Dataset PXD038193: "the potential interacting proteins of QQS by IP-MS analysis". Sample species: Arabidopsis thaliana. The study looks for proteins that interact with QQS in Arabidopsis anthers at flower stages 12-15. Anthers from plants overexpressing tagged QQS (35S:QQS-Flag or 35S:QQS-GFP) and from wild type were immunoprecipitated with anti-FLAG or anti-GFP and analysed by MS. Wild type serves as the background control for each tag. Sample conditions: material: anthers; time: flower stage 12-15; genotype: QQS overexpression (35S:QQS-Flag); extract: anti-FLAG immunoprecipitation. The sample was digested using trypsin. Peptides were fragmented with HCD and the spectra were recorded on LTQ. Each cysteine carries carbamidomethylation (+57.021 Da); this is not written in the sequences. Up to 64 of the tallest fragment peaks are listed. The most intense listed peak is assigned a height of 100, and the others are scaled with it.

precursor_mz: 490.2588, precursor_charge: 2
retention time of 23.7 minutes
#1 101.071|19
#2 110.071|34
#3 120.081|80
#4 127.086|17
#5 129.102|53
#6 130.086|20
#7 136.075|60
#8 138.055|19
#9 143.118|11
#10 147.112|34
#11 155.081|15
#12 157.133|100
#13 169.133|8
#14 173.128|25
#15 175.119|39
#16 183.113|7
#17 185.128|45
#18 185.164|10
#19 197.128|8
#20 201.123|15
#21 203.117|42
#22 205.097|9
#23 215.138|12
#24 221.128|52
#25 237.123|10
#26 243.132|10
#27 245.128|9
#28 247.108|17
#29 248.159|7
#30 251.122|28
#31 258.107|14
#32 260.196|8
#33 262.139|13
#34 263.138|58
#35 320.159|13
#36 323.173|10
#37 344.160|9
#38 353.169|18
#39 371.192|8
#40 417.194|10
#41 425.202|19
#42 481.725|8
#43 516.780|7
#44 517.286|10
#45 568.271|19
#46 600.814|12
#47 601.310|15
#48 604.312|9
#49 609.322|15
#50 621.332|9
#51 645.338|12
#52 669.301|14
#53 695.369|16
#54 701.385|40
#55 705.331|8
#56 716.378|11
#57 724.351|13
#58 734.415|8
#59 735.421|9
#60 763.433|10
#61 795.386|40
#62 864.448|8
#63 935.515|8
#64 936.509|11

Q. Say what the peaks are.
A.
m/z 147.112: y1 +K
m/z 262.139: y2 +D
m/z 425.202: y3 +Y
m/z 609.322: y5 +AL
m/z 724.351: y6 +D
m/z 795.386: y7 +A
m/z 185.128: b2 +AL
m/z 371.192: b4 +AD
m/z 129.102: y1-H2O
m/z 130.086: y1-NH3
m/z 157.133: a2
m/z 258.107: int ADA
m/z 136.075: imm Y

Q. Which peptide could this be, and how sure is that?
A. ALADALYDK
Confidence: very strong